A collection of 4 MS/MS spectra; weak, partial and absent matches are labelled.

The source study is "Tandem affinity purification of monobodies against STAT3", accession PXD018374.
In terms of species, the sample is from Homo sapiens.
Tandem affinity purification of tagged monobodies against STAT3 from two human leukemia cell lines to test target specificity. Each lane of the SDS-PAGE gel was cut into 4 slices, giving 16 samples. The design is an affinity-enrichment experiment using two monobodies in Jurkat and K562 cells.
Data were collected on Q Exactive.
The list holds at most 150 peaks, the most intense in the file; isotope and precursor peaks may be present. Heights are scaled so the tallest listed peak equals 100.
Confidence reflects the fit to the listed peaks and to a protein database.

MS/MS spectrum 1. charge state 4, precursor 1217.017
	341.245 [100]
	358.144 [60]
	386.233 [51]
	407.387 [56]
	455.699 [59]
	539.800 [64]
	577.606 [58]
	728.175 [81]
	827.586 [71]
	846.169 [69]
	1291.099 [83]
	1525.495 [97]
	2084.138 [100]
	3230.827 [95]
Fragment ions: no ion series assigned
Candidate: not identified
Measured neutral mass: 4864.039 Da

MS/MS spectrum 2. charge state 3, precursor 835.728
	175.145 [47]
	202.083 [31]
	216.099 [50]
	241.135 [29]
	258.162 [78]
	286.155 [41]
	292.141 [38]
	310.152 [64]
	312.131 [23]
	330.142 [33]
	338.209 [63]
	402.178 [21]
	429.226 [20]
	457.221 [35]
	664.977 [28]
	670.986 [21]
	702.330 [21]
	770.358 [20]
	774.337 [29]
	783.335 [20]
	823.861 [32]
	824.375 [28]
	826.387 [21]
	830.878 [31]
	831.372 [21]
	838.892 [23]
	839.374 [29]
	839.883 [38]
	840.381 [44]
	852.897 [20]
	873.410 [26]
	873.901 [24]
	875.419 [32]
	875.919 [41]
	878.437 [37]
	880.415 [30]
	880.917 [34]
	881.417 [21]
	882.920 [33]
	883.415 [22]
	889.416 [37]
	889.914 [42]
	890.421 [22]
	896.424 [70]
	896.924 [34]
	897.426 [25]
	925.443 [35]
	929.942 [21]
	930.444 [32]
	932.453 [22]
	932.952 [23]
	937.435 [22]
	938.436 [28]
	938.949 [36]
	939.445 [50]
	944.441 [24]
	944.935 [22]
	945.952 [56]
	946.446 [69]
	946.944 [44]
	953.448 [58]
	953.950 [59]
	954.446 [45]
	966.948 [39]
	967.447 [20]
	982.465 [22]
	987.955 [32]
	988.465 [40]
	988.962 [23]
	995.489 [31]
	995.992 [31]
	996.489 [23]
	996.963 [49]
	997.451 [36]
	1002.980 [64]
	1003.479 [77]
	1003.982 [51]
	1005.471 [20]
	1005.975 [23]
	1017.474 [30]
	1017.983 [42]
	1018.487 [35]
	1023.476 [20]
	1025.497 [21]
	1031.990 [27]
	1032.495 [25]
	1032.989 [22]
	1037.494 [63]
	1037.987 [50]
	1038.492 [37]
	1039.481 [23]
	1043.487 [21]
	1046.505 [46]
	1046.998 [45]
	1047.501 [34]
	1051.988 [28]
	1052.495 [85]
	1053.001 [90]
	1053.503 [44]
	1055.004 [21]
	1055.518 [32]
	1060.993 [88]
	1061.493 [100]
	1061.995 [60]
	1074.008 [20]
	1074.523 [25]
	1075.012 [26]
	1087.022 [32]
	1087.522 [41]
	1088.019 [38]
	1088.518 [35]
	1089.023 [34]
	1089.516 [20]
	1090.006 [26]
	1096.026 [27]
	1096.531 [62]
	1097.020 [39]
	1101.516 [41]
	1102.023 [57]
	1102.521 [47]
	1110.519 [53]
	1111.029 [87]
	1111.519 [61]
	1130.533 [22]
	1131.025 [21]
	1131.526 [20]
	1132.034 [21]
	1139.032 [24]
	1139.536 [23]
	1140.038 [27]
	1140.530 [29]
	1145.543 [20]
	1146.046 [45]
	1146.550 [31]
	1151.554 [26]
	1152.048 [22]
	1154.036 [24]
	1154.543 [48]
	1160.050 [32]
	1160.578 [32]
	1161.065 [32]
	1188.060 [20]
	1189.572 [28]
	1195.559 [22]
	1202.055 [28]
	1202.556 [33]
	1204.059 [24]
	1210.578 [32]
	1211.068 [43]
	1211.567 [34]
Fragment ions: no ion series assigned
Candidate: none found
Measured neutral mass: 2504.162 Da

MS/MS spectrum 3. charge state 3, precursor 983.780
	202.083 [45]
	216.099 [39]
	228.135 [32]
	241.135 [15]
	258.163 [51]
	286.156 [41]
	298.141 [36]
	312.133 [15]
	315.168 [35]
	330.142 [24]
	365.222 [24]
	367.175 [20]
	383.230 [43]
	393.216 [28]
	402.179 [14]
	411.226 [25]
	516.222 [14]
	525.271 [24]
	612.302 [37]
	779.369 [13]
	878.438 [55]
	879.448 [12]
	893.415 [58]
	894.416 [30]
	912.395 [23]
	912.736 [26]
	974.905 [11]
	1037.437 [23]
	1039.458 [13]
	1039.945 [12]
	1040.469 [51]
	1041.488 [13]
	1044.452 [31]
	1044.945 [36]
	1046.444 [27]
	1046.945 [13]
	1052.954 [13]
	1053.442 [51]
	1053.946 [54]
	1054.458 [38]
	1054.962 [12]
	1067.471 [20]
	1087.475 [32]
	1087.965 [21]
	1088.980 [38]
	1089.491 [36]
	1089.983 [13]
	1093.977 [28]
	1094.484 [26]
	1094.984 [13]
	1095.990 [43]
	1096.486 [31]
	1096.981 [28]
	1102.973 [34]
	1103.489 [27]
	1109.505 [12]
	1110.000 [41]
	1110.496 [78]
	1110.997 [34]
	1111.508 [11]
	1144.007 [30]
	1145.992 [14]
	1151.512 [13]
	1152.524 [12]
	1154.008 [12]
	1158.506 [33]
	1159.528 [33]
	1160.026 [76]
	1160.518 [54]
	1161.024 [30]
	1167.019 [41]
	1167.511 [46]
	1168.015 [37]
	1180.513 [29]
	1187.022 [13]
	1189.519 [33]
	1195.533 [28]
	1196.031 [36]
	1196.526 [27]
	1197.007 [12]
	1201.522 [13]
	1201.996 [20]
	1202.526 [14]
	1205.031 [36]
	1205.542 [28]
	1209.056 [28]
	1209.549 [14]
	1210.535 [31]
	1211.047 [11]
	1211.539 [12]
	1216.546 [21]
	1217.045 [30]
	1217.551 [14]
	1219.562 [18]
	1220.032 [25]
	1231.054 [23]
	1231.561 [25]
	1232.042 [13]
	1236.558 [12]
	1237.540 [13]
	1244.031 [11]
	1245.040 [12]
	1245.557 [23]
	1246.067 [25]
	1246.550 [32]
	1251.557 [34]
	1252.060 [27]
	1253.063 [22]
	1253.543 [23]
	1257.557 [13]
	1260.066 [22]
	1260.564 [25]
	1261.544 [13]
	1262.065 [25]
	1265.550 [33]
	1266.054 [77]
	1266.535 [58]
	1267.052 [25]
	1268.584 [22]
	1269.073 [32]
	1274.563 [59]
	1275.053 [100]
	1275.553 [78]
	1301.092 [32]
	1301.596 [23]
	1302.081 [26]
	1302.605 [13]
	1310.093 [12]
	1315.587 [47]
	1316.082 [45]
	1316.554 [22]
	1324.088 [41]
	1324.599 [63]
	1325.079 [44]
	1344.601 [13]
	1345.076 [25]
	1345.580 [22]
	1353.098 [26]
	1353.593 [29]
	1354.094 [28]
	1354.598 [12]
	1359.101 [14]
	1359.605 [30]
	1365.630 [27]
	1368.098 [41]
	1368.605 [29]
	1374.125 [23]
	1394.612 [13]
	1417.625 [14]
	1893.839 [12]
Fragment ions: no ion series assigned
Candidate: no peptide assigned
Measured neutral mass: 2948.318 Da

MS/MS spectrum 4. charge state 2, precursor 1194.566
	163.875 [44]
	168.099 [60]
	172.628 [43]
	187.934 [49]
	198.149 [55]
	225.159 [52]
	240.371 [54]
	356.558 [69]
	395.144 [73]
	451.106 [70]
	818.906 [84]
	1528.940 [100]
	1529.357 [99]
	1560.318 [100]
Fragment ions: no ion series assigned
Candidate: no peptide assigned
Measured neutral mass: 2387.117 Da